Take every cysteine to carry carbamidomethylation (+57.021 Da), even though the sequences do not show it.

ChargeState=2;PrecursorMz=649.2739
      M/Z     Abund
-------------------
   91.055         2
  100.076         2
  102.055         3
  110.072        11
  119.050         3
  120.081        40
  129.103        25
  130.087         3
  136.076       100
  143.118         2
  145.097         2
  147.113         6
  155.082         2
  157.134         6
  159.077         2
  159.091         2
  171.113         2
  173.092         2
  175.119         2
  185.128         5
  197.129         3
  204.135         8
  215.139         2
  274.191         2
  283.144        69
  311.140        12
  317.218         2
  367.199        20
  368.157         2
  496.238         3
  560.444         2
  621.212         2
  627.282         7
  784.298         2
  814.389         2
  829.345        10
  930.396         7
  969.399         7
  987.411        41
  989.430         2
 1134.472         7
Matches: {"YFGTSDMEYGK": "confident"}
PTMs: none
Elemental formula: C58H80N12O20S
Theoretical neutral mass: 1296.5333 Da
Explained intensity: 86%
Cleavages seen: 9 of 10
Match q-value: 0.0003
Neutral mass: 1296.533 Da
Order not shown by the fragments: S5-D6
Peaks accounted for: y1 +K = 147.113, y2 +G = 204.135, y3 +Y = 367.199, y4 +E = 496.238, y5 +M = 627.282, y7 +SD = 829.345, y8 +T = 930.396, y9 +G = 987.411, y10 +F = 1134.472, b2 +YF = 311.140, b3 +G = 368.157, y1-H2O = 129.103, y1-NH3 = 130.087, y9-H2O = 969.399, b7-H2O = 784.298, a2 = 283.144, int. GT = 159.077, E immonium = 102.055, F immonium = 120.081, Y immonium = 136.076

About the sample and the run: The digestion used trypsin. Fragmentation by HCD; spectra measured on Q Exactive.